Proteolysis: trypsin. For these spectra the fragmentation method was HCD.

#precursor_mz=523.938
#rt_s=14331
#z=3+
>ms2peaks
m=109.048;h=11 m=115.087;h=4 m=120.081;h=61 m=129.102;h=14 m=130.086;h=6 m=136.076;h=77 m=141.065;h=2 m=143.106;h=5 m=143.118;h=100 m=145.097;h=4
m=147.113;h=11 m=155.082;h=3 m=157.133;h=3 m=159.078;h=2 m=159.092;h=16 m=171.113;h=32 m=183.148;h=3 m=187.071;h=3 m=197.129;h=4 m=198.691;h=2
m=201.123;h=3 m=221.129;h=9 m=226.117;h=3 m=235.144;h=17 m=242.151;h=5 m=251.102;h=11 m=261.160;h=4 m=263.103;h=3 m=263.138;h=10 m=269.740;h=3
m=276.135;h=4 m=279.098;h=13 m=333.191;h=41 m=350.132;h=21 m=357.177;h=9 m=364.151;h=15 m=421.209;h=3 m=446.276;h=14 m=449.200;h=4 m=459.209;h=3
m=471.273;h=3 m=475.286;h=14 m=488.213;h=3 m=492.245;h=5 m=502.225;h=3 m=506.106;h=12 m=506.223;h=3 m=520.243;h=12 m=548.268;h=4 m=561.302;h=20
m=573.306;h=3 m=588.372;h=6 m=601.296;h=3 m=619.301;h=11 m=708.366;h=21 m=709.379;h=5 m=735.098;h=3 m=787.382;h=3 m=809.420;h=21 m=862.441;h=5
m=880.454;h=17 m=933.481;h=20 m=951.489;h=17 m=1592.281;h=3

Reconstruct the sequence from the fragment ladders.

Precursor m/z 523.938, charge 3+, neutral mass 1568.792 Da.

y-ion ladder, read starting at the C-terminus, from H2O plus a proton (19.018):
y1 147.113: +128.095 = K
y2 333.191: +186.078 = W
y3 446.276: +113.085 = L/I
y4 561.302: +115.026 = D
y5 708.366: +147.064 = F
y6 809.420: +101.054 = T
y7 880.454: +71.034 = A
y8 951.489: +71.035 = A
Intact peptide (MH+) less the final y ion: 618.31 = an open gap

b series, reading in from the N-terminus, initial value a proton (1.007):
b2 171.113: +170.106 = a gap (could be A + V, or G + L/I, in either order)
b3 242.151: +71.038 = A
b4 357.177: +115.026 = D
b5 520.243: +163.066 = Y
b6 619.301: +99.058 = V
b? 862.441: +243.140 = a gap (could be D + K, or R + S, in either order)

That gives <gap 170.106>ADYVAATFDLWK; these steps do not settle the rest. I and L are not distinguished.

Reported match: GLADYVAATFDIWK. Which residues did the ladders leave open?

The gap of 170.106 is GL, calculated 170.106.
Total: 1568.787 Da calculated, 1568.792 Da from the precursor.

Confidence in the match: 99%
Fragment annotation: imm F 120.081 | y1-18 129.102 | y1-17 130.086 | imm Y 136.076 | a2 143.118 | y1 147.113 | int(AD-28) 159.078 | imm W 159.092 | b2 171.113 | int(AD) 187.071 | int(YV-28) 235.144 | b3 242.151 | int(DY-28) 251.102 | int(FD) 263.103 | int(YV) 263.138 | int(DY) 279.098 | y2 333.191 | int(ADY) 350.132 | b4 357.177 | int(TFD) 364.151 | y3 446.276 | int(ADYV) 449.200 | a5 492.245 | b5-18 502.225 | b5 520.243 | y4 561.302 | b6-18 601.296 | b6 619.301 | y5 708.366 | y6 809.420 | b9 862.441 | y7 880.454 | y8-18 933.481 | y8 951.489